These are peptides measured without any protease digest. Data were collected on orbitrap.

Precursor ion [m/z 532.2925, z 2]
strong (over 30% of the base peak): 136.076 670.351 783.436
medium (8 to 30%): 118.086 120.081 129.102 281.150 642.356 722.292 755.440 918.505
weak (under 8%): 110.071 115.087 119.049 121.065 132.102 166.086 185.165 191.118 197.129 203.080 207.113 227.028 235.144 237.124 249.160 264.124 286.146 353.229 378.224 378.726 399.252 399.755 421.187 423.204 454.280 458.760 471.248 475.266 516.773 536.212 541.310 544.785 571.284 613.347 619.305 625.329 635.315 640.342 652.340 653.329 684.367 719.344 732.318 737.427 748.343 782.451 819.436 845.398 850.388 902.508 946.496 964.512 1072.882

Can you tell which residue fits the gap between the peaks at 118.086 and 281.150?
The match is tyrosine (Y): gap 163.064, residue mass 163.063.

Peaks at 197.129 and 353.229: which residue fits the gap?
Peak-to-peak difference 156.100; matches arginine (R), residue mass 156.101.

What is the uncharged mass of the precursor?
The expression (m/z − 1.00728) × 2 evaluates to 1062.570 Da.

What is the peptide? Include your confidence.
VPRTSEIYV
Certainty: 0.99

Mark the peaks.
mz,ion
118.086,y1+
281.150,y2+
964.512,y8+
197.129,b2+
353.229,b3+
454.280,b4+
541.310,b5+
670.351,b6+
783.436,b7+
946.496,b8+
652.340,b6-H2O+
653.329,b6-NH3+
642.356,a6+
755.440,a7+
918.505,a8+
571.284,internal PRTSE
684.367,internal PRTSEI
136.076,imm. Y

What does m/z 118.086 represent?
The ion y1+ accounts for m/z 118.086: the last residue (V), charge 1+.